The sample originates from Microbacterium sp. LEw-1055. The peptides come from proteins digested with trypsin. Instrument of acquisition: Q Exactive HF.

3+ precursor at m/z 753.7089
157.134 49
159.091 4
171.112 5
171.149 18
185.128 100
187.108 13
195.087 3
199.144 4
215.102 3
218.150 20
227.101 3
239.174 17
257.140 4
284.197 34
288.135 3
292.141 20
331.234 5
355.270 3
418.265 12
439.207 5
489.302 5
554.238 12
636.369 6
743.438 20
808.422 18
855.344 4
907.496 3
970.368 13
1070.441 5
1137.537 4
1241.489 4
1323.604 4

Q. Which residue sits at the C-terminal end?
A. It is lysine (K).

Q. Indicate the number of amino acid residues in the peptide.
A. Its length is 21 residues.

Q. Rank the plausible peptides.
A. LAVVPGHFDWDDVGDFASLAK
ID confidence: 0.99

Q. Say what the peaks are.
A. y2+ = 218.150; y3+ = 331.234; y4+ = 418.265; y5+ = 489.302; y6+ = 636.369; y8+ = 808.422; y9+ = 907.496; y11+ = 1137.537; y12+ = 1323.604; b2+ = 185.128; b3+ = 284.197; a2+ = 157.134; internal-AV = 171.112; internal-VV-CO = 171.149; internal-DV-CO = 187.108; internal-GH = 195.087; internal-VV = 199.144; internal-DV = 215.102; internal-PGH = 292.141; internal-PGHF = 439.207; internal-PGHFD = 554.238; W immonium = 159.091

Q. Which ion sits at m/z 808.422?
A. The peak at m/z 808.422 is assigned to y8+, which represents the last 8 residues (GDFASLAK), charge 1+.

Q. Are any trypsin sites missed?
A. None were missed.

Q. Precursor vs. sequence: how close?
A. Referenced to the computed m/z of 753.7075, the error is +1.8 ppm.